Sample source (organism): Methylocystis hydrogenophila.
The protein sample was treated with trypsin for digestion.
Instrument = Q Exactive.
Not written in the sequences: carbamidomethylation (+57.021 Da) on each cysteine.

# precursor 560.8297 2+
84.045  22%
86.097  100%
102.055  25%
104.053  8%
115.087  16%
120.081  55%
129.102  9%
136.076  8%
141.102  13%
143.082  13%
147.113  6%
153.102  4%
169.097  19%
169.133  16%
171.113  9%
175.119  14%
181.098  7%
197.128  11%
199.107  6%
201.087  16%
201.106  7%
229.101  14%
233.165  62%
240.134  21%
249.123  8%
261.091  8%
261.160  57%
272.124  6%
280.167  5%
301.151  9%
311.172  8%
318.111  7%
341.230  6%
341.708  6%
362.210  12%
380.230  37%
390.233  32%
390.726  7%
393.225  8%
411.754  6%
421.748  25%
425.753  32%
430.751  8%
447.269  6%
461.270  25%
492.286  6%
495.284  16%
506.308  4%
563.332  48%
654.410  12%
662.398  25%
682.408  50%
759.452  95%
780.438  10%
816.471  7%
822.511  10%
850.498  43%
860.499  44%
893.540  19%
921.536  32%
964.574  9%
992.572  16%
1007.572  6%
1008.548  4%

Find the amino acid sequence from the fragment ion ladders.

Precursor at m/z 560.8297 and 2+, hence neutral mass 1119.645 Da.

Starting from water plus a proton (19.018), the y series reads from the C-terminus:
y1 175.119: +156.101 = R
y3 393.225: +218.106 = perhaps A + F (order unknown)
y4 506.308: +113.083 = L/I
y5 563.332: +57.024 = G
y6 662.398: +99.066 = V
y7 759.452: +97.054 = P
y8 860.499: +101.047 = T
y9 1007.572: +147.073 = F
From the last y ion to the whole peptide (MH+): 113.08 = L/I

Take a proton (1.007) as the start and read the b series from the N-terminus:
b2 261.160: +260.153 = perhaps F + L/I (order unknown)
b3 362.210: +101.050 = T

Together the steps give LFTPVGL<gap 218.106>R, with each open stretch written as its mass. Any L could be I.

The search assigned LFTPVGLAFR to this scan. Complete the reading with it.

- AF: calculated 218.106, observed 218.106
Its calculated mass is 1119.644 Da, and the precursor gives 1119.645.

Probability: 0.99
Ion assignments: 175.119 [y1] | 393.225 [y3] | 506.308 [y4] | 563.332 [y5] | 662.398 [y6] | 759.452 [y7] | 380.230 [y7^2+] | 860.499 [y8] | 430.751 [y8^2+] | 1007.572 [y9] | 261.160 [b2] | 362.210 [b3] | 421.748 [y8-H2O^2+] | 495.284 [y9-H2O^2+] | 233.165 [a2] | 169.133 [int. PV-CO] | 171.113 [int. GL] | 181.098 [int. TP-H2O] | 197.128 [int. PV] | 199.107 [int. TP] | 249.123 [int. FT] | 86.097 [Imm-L/I] | 120.081 [Imm-F]